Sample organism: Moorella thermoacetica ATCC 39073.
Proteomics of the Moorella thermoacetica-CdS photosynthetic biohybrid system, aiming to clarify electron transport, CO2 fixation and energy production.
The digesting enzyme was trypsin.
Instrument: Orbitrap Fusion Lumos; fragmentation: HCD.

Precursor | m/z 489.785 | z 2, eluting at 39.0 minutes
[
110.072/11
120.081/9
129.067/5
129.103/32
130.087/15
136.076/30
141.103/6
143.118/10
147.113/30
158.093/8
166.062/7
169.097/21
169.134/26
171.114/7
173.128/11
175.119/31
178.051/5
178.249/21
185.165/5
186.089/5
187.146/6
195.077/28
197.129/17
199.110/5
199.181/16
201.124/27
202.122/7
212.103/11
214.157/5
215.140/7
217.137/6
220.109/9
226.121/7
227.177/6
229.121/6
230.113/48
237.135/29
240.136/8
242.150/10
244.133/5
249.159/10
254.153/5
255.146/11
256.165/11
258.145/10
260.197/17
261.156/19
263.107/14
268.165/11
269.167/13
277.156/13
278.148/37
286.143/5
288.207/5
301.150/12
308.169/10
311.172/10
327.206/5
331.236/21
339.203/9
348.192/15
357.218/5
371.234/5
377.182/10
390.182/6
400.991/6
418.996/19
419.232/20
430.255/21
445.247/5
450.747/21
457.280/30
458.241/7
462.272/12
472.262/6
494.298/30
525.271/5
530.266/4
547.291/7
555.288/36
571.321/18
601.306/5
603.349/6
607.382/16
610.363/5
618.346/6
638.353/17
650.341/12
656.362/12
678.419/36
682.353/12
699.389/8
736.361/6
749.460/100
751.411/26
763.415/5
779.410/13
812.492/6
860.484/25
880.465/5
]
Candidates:
#1 TQAALYALK, confident, 99%
PTMs: none
Matched intensity: 34%
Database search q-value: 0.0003
Neutral mass: 977.555 Da
Order not fixed by the main ion series: T1-Q2
Peaks accounted for: 129.103 y(1)-H2O, 130.087 y(1)-NH3, 136.076 immonium Y, 147.113 y(1), 202.122 a(2), 212.103 b(2)-H2O, 230.113 b(2), 256.165 int AAL, 260.197 y(2), 301.150 b(3), 331.236 y(3), 348.192 int ALY, 419.232 int AALY, 494.298 y(4), 607.382 y(5), 678.419 y(6), 749.460 y(7), 860.484 y(8)-NH3